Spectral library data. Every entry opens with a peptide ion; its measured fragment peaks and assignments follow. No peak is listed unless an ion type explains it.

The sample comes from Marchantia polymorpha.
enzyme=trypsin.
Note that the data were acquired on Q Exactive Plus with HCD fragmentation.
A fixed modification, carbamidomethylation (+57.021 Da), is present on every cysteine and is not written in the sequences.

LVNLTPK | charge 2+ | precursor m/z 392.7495
129.102;17 [y1-H2O]
130.086;12 [y1-NH3]
147.113;21 [y1]
185.164;100 [a2]
200.139;4 [internal-NL-CO]
213.159;23 [b2]
214.118;4 [internal-VN]
226.154;10 [y2-H2O]
228.134;15 [internal-NL]
244.165;78 [y2]
311.169;2 [internal-NLT-H2O]
327.202;8 [b3]
329.182;7 [internal-NLT]
345.213;16 [y3]
428.249;3 [internal-VNLT]
440.285;3 [b4]
554.330;5 [y5-H2O]
555.313;6 [y5-NH3]
572.339;52 [y5]
671.408;19 [y6]
Confidence: 0.99